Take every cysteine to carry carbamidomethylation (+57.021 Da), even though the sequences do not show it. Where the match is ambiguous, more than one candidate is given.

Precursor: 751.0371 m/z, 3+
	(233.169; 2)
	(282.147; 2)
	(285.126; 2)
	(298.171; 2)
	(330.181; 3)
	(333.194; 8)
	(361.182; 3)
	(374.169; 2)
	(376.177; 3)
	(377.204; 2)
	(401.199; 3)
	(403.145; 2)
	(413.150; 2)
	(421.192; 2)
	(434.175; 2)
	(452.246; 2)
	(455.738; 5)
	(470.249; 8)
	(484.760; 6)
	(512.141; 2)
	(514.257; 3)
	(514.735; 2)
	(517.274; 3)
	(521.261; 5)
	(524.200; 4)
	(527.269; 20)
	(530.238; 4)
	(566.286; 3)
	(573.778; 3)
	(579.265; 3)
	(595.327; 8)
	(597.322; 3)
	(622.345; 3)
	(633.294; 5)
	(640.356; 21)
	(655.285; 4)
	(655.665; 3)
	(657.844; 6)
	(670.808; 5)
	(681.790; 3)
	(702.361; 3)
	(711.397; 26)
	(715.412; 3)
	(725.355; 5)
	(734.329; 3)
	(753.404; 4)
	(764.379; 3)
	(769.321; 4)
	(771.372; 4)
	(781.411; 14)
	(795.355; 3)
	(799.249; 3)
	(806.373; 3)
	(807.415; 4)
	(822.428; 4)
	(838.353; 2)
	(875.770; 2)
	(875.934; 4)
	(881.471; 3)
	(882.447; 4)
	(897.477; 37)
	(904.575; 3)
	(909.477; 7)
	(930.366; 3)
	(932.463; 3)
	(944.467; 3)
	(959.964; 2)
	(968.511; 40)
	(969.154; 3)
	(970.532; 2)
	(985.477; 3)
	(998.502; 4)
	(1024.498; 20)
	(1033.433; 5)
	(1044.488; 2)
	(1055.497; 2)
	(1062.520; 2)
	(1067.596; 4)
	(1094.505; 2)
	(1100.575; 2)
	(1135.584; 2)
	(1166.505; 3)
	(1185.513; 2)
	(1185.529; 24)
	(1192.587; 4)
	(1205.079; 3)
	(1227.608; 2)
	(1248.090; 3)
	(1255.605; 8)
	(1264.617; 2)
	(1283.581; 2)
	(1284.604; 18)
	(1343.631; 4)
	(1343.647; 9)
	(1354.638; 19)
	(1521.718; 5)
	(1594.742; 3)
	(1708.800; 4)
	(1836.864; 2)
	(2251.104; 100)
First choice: VRPQNWQDCVAWALGHWK
Confidence in the match: 99%
Modified residues: only the fixed ones
Elemental formula: C103H147N31O25S
Error: -0.5 ppm
Explained intensity: 58%
Backbone bonds with an ion: 12 of 17
Organism: Homo sapiens
Observed mass: 2250.089 Da
Ions assigned: 2251.104 precursor, 968.511 y8, 897.477 y7, 711.397 y6, 640.356 y5, 527.269 y4, 1024.498 b8, 1354.638 b11, 781.411 b6, 470.249 y3, 1255.605 a10, 595.327 b5, 333.194 y2, 909.477 b7, 484.760 y8^2+, 633.294 b10-18^2+, 1067.596 y9, 1166.505 b9-18, 764.379 b6-17, 1594.742 b13-17, 881.471 a7, 806.373 b13^2+, 959.964 b16^2+, 1283.581 b10, 1227.608 y10, 1044.488 b17-17^2+, 298.171 b5^2+

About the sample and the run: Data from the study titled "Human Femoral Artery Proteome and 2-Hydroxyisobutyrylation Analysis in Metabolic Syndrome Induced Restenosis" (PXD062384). Taxon: Homo sapiens. Digested with trypsin. For these measurements the instrument was timsTOF Pro. Multiply charged fragments may be listed at their singly charged m/z, since the data were charge-deconvoluted.